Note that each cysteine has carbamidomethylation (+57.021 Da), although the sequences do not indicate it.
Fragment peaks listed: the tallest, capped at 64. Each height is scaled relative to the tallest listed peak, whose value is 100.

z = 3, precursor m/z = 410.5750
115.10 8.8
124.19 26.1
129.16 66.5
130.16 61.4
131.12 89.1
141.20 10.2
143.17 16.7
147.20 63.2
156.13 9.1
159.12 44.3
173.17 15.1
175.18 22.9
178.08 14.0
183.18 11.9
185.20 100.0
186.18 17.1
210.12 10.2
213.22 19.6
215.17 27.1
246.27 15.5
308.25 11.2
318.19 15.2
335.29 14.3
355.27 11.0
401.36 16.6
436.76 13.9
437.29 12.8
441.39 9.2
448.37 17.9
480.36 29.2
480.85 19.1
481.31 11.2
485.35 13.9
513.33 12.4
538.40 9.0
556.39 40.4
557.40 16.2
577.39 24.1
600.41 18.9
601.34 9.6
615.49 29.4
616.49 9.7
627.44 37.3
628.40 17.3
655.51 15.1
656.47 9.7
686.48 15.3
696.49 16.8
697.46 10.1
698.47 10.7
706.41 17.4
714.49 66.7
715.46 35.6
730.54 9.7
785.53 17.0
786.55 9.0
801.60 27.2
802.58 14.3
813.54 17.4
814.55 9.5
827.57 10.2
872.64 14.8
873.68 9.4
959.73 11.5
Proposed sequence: VLSTDVDVILR (98%)
Calculated monoisotopic mass: 1228.7027 Da; Explained intensity: 21%; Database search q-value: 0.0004; Order not fixed by the main ion series: V1-L2, S3-D5, V6-V8
What each peak is:
115.10 8.8 = ?
124.19 26.1 = ?
129.16 66.5 = ?
130.16 61.4 = ?
131.12 89.1 = ?
141.20 10.2 = ?
143.17 16.7 = ?
147.20 63.2 = ?
156.13 9.1 = ?
159.12 44.3 = ?
173.17 15.1 = ?
175.18 22.9 = y1
178.08 14.0 = ?
183.18 11.9 = ?
185.20 100.0 = a2
186.18 17.1 = ?
210.12 10.2 = ?
213.22 19.6 = b2
215.17 27.1 = ?
246.27 15.5 = ?
308.25 11.2 = y5^2 or b6^2
318.19 15.2 = ?
335.29 14.3 = ?
355.27 11.0 = ?
401.36 16.6 = y3
436.76 13.9 = ?
437.29 12.8 = ?
441.39 9.2 = ?
448.37 17.9 = ?
480.36 29.2 = ?
480.85 19.1 = ?
481.31 11.2 = ?
485.35 13.9 = ?
513.33 12.4 = ?
538.40 9.0 = ?
556.39 40.4 = ?
557.40 16.2 = ?
577.39 24.1 = ?
600.41 18.9 = ?
601.34 9.6 = ?
615.49 29.4 = y5 or b6
616.49 9.7 = ?
627.44 37.3 = ?
628.40 17.3 = ?
655.51 15.1 = ?
656.47 9.7 = ?
686.48 15.3 = ?
696.49 16.8 = ?
697.46 10.1 = ?
698.47 10.7 = ?
706.41 17.4 = ?
714.49 66.7 = y6
715.46 35.6 = y6 iso1
730.54 9.7 = ?
785.53 17.0 = ?
786.55 9.0 = ?
801.60 27.2 = ?
802.58 14.3 = ?
813.54 17.4 = ?
814.55 9.5 = ?
827.57 10.2 = ?
872.64 14.8 = ?
873.68 9.4 = ?
959.73 11.5 = ?

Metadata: Protein cleavage by trypsin. The spectra were recorded with HCD fragmentation. Expect fragment mass errors of up to 0.5 m/z.